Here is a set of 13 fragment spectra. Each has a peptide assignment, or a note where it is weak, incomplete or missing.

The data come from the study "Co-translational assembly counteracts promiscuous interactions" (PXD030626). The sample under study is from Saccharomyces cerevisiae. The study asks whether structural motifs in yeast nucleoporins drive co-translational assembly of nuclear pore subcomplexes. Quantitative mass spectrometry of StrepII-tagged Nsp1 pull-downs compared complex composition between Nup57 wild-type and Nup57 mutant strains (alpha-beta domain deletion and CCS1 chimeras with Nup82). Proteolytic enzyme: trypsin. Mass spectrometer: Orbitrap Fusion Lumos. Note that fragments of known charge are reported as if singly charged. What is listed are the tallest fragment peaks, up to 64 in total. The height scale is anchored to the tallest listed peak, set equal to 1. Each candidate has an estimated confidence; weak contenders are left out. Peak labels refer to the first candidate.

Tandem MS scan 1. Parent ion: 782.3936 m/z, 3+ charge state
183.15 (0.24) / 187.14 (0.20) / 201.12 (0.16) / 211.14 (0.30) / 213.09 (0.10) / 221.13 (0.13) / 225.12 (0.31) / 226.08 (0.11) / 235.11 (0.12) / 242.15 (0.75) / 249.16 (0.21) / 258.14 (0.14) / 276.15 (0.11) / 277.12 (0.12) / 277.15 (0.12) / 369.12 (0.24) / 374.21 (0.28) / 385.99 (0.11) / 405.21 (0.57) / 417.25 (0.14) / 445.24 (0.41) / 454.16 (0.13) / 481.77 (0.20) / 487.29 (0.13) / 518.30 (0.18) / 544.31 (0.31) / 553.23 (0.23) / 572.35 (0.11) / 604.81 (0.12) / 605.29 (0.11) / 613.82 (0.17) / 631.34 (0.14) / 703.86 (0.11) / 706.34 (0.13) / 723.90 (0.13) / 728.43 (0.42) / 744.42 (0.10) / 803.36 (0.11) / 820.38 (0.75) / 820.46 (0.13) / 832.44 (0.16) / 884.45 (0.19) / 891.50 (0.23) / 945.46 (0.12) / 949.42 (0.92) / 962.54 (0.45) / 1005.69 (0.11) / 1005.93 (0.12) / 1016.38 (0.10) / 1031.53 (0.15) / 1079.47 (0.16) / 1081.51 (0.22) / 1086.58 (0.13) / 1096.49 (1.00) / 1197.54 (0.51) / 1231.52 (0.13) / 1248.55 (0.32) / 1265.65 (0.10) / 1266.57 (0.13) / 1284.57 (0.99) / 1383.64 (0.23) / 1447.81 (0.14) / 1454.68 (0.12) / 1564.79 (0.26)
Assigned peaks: 276.15 is y2, 605.29 is y5, 706.34 is y6, 820.38 is y7, 949.42 is y8, 1096.49 is y9, 1197.54 is y10, 1284.57 is y11, 1383.64 is y12, 1454.68 is y13, 242.15 is b2, 405.21 is b3, 518.30 is b4, 728.43 is b6, 891.50 is b7, 962.54 is b8, 258.14 is y2-H2O, 803.36 is y7-NH3, 1079.47 is y9-NH3, 1266.57 is y11-H2O, 225.12 is b2-NH3, 183.15 is int LP-CO, 211.14 is int LP, 235.11 is int YA, 249.16 is int YL-CO, 277.12 is int FE, 277.15 is int YL, 374.21 is int YLP, 445.24 is int PLYA, 487.29 is int YLPL, 544.31 is int PLYAV, 631.34 is int PLYAVS
Call: LQYLPLYAVSTFENTNNTEK (prob. 99%)

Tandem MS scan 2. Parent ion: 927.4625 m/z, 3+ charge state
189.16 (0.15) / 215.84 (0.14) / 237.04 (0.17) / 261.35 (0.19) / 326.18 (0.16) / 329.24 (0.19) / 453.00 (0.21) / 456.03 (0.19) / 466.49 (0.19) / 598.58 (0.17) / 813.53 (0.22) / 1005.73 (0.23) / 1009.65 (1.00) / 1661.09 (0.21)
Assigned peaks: 813.53 is y7, 1009.65 is y9
Call: LFTMDAVNAESESMNMPVPLIVLMK (prob. 60%)

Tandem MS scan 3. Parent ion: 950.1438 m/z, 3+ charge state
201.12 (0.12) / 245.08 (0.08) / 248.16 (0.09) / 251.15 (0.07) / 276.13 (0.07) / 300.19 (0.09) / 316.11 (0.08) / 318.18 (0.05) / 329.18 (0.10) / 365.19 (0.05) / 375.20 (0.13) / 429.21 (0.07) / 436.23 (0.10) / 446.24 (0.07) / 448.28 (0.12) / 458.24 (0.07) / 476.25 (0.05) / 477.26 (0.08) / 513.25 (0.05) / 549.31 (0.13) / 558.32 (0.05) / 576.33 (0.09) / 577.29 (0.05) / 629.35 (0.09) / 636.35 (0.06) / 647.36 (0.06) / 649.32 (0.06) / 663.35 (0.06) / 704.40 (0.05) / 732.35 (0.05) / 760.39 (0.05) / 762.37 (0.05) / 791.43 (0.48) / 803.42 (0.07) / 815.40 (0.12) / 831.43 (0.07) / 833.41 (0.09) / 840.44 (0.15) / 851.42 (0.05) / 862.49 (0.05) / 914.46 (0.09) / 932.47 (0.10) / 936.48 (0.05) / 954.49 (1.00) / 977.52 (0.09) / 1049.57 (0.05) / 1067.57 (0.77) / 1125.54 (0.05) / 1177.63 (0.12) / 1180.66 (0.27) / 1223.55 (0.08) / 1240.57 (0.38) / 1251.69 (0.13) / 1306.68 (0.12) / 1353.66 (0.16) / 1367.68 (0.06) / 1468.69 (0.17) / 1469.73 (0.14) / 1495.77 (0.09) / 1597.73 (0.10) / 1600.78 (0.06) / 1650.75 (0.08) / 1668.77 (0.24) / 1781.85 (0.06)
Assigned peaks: 248.16 is y2, 448.28 is y4, 576.33 is y5, 704.40 is y6, 791.43 is y7, 1067.57 is y9, 1180.66 is y10, 1251.69 is y11, 1495.77 is y13, 251.15 is b2, 365.19 is b3, 436.23 is b4, 549.31 is b5, 636.35 is b6, 840.44 is b8, 954.49 is b9, 1125.54 is b11, 1240.57 is b12, 1353.66 is b13, 1468.69 is b14, 1597.73 is b15, 1668.77 is b16, 1781.85 is b17, 1049.57 is y9-H2O, 936.48 is b9-H2O, 1223.55 is b12-NH3, 1650.75 is b16-H2O, 201.12 is int LS, 245.08 is int DE, 316.11 is int DEA, 329.18 is int QSL
Call: LHNALSGFNGNDIDEAILYSQQSLTK (prob. 99%)

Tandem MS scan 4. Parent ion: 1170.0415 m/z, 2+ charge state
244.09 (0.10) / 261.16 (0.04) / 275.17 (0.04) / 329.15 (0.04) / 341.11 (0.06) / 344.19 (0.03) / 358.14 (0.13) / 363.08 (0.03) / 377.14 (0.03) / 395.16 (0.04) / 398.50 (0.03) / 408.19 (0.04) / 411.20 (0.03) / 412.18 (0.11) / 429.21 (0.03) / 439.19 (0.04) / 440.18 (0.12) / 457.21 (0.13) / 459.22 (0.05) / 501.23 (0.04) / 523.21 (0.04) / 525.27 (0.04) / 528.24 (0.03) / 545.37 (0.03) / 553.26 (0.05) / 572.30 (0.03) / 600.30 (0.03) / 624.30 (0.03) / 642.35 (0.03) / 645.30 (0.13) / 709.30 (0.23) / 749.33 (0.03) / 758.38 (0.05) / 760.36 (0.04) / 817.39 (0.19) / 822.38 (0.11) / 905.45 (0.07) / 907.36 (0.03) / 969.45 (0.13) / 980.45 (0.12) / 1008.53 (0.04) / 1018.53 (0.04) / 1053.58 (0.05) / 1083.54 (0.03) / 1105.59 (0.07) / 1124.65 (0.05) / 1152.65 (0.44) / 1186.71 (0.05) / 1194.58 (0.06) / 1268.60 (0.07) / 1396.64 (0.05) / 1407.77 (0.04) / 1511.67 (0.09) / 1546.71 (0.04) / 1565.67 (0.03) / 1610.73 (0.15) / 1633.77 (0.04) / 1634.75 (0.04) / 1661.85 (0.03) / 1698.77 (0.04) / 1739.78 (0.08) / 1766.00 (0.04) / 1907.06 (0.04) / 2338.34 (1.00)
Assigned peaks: 275.17 is y3, 760.36 is y7, 817.39 is y8, 980.45 is y9, 1194.58 is y11, 1396.64 is y13, 1511.67 is y14, 1610.73 is y15, 1739.78 is y16, 501.23 is b5, 600.30 is b6, 459.22 is y5-H2O, 645.30 is y6-H2O, 572.30 is a6, 244.09 is int DAG
Call: SGIQDVEVDSDTLYGPWSDAGK (prob. 90%)

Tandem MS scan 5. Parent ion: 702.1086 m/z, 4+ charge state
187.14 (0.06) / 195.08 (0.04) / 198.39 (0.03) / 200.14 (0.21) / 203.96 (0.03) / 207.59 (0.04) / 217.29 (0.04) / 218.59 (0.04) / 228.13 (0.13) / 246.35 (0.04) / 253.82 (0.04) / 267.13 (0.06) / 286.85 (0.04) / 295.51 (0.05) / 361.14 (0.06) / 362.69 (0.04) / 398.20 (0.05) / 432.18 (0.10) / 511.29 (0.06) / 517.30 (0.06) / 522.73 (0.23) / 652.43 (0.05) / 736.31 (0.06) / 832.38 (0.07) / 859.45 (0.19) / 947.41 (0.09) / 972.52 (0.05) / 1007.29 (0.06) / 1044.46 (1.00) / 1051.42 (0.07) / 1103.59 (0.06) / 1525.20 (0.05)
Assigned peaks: 832.38 is y8, 947.41 is y9, 1044.46 is y10, 522.73 is y10++, 228.13 is b2, 398.20 is b4-H2O, 511.29 is b5-H2O, 200.14 is a2
Call: NISTILESTLAYLQTIPDDANNEAAK (prob. 60%)

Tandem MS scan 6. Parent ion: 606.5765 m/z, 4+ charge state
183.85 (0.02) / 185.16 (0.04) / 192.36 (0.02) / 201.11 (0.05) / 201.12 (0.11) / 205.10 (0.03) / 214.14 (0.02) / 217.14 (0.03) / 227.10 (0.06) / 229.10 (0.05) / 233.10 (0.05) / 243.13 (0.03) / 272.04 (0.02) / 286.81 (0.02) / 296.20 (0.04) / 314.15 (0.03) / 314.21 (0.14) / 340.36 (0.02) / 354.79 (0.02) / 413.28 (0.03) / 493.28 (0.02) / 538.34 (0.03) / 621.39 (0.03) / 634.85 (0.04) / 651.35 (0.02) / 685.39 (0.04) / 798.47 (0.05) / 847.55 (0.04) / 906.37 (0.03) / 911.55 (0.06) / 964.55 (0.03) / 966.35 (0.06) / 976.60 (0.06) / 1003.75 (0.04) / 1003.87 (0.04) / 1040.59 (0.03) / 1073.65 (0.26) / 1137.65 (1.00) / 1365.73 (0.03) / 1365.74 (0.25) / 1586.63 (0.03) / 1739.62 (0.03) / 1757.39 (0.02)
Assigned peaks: 538.34 is y4, 685.39 is y5, 798.47 is y6, 911.55 is y7, 1040.59 is y8, 1137.65 is y9, 634.85 is y10++, 1365.74 is y11, 201.12 is b2, 314.21 is b3, 413.28 is b4, 621.39 is y5-CH4SO, 847.55 is y7-CH4SO, 976.60 is y8-CH4SO, 1073.65 is y9-CH4SO, 296.20 is b3-H2O, 201.11 is int PM-CO, 205.10 is int TM-CO, 227.10 is int PE, 229.10 is int PM, 233.10 is int TM, 243.13 is int LE
Call: SILVTMLEGNPMPELLM(ox)HIIR (prob. 99%)

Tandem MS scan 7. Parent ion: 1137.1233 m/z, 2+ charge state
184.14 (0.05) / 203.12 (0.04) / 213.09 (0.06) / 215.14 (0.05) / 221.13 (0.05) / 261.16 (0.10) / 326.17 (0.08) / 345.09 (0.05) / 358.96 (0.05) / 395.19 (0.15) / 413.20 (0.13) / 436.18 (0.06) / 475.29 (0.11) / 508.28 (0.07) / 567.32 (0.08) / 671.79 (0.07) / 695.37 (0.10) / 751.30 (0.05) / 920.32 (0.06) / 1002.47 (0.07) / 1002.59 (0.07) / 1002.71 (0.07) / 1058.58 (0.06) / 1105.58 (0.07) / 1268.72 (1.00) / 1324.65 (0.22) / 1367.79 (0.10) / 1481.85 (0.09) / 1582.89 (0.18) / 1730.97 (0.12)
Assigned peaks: 261.16 is y2, 475.29 is y4, 1058.58 is y9, 1268.72 is y11, 1367.79 is y12, 1481.85 is y13, 1582.89 is y14, 213.09 is b2-H2O, 326.17 is b3-H2O, 413.20 is b4-H2O, 215.14 is int TL, 567.32 is int PLNLE, 695.37 is int PLNLEQ
Call: ETLSIFTNVPLNLEQVTLNK (prob. 90%)

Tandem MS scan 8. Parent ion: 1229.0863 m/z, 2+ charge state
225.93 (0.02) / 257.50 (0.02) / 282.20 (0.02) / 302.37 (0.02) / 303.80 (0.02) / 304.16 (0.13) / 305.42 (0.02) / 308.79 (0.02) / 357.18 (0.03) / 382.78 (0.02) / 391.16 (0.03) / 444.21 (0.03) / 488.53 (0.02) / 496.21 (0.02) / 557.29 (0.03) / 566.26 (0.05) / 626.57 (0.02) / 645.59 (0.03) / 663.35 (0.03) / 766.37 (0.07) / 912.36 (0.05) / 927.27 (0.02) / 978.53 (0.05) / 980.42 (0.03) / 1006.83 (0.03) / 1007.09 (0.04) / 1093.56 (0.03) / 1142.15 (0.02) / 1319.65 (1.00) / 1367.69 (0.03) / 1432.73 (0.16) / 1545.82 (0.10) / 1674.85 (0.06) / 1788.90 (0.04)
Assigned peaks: 304.16 is y2, 566.26 is y4, 766.37 is y6, 978.53 is y8, 1093.56 is y9, 1319.65 is y11, 1432.73 is y12, 1545.82 is y13, 1674.85 is y14, 1788.90 is y15, 912.36 is b8, 357.18 is int NEL, 391.16 is int FNE
Call: AFMDGFNELIPEDLVTVFDER (prob. 99%)

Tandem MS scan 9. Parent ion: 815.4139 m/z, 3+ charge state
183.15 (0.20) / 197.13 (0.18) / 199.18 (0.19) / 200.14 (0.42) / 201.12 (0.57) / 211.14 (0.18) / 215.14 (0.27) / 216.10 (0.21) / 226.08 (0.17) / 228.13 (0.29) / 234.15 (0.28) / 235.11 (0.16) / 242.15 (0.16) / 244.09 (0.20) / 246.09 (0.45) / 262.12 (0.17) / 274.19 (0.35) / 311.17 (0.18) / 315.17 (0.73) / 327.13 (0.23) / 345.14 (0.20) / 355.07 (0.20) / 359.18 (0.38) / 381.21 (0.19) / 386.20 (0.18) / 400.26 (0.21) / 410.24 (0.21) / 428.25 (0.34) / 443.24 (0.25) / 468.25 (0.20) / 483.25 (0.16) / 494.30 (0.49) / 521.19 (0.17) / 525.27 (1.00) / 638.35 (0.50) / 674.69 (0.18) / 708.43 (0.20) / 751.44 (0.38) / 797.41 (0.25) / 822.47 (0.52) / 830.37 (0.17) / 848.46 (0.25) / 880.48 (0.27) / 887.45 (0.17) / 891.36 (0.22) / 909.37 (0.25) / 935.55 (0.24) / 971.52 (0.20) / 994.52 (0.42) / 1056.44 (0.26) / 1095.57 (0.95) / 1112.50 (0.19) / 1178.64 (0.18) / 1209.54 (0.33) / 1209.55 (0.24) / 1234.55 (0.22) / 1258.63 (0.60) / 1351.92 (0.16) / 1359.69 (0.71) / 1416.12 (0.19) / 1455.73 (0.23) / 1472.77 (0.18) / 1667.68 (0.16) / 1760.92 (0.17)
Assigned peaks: 234.15 is y2, 494.30 is y4, 708.43 is y6, 822.47 is y7, 935.55 is y8, 1178.64 is y10, 246.09 is b2, 359.18 is b3
Call: MNILQNFQYNDQINTIFLSK (prob. 90%)

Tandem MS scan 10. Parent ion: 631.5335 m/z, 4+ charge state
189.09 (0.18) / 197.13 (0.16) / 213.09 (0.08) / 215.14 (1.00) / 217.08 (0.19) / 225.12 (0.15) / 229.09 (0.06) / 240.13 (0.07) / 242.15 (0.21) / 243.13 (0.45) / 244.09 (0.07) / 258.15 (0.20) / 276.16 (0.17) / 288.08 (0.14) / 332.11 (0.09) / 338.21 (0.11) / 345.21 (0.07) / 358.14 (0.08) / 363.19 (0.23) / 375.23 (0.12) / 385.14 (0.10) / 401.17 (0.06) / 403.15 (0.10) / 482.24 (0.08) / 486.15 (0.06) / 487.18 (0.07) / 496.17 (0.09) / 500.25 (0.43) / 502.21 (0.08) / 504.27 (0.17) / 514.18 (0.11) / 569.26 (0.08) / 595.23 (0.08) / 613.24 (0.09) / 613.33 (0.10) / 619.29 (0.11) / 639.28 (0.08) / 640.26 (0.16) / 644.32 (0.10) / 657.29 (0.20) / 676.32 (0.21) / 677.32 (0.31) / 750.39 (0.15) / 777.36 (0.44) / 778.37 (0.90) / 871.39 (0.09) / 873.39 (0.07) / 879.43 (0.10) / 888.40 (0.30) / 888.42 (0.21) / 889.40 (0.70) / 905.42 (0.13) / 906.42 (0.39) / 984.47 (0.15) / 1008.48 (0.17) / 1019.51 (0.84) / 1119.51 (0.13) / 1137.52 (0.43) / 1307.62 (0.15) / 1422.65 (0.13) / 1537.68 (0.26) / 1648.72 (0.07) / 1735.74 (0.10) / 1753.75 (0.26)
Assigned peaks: 276.16 is y2, 363.19 is y3, 500.25 is y4, 613.33 is y5, 750.39 is y6, 879.43 is y7, 1008.48 is y8, 1137.52 is y9, 569.26 is y9++, 1307.62 is y11, 1422.65 is y12, 1537.68 is y13, 1753.75 is y15, 657.29 is b6, 258.15 is y2-H2O, 482.24 is y4-H2O, 1119.51 is y9-H2O, 1648.72 is y14-H2O, 1735.74 is y15-H2O, 639.28 is b6-H2O, 640.26 is b6-NH3, 288.08 is int DDG, 332.11 is int SED, 358.14 is int NNE, 401.17 is int DDGI, 487.18 is int NNEE
Call: VNNEEAISEDDGIEEEHIHSEK (prob. 99%)

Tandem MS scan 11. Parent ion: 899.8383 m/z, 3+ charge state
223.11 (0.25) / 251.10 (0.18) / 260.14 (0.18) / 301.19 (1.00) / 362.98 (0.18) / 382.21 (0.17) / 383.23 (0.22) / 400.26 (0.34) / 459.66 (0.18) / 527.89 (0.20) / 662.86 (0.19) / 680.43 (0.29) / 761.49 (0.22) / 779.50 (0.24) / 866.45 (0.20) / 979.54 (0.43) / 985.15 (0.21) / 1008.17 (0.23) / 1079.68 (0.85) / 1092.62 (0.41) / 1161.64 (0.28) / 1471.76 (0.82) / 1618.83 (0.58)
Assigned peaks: 301.19 is y3, 400.26 is y4, 1079.68 is y11, 866.45 is b7, 979.54 is b8, 1092.62 is b9, 1471.76 is b12, 1618.83 is b13, 383.23 is y4-NH3, 680.43 is y7-NH3, 1161.64 is b10-H2O, 662.86 is b11-H2O++, 223.11 is int SY-CO, 251.10 is int SY
Call: TTILHNWLLSYEFPATLIALVPGK (prob. 90%)

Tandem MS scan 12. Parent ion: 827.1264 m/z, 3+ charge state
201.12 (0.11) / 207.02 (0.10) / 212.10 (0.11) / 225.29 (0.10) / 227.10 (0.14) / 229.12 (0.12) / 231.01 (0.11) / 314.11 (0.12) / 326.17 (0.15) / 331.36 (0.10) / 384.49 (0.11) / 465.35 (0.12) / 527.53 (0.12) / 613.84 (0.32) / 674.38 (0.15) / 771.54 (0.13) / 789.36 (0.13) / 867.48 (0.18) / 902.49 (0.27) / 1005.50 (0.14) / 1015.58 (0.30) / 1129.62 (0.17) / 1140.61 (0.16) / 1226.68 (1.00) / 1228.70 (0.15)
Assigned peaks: 674.38 is y6, 902.49 is y8, 1015.58 is y9, 1129.62 is y10, 1226.68 is y11, 613.84 is y11++, 1140.61 is b11, 201.12 is int IS, 212.10 is int PN, 227.10 is int PE, 229.12 is int EV, 326.17 is int VPE
Call: SSVPEVISLLDLPNIDLNNSVIK (prob. 90%)

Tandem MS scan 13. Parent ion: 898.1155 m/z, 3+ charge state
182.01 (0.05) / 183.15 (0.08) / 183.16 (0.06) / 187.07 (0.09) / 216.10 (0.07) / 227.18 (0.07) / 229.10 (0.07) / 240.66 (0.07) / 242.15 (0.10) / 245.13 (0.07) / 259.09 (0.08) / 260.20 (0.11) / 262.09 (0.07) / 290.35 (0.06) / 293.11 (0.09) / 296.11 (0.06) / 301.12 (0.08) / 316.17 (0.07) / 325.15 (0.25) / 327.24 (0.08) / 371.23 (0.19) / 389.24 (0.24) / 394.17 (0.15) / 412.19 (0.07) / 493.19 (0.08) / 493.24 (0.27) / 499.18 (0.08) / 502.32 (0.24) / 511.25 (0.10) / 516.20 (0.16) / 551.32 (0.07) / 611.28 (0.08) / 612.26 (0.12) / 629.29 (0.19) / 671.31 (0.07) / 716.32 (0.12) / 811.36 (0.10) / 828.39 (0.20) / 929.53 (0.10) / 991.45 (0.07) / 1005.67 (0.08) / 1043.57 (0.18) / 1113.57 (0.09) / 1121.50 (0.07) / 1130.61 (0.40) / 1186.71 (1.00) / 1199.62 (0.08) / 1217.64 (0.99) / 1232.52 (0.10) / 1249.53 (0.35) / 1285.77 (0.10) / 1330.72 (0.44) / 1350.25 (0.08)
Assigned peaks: 260.20 is y2, 389.24 is y3, 502.32 is y4, 929.53 is y8, 1043.57 is y9, 1130.61 is y10, 1217.64 is y11, 1330.72 is y12, 187.07 is b2, 301.12 is b3, 516.20 is b5, 629.29 is b6, 828.39 is b8, 991.45 is b9, 1249.53 is b11, 371.23 is y3-H2O, 1113.57 is y10-NH3, 1199.62 is y11-H2O, 499.18 is b5-NH3, 611.28 is b6-H2O, 612.26 is b6-NH3, 811.36 is b8-NH3, 1232.52 is b11-NH3, 216.10 is int SQ, 227.18 is int II, 242.15 is int QI, 259.09 is int EE, 293.11 is int YE, 493.19 is int AYEE
Call: DANSQIQAYEEIISSNENALIELK (prob. 99%)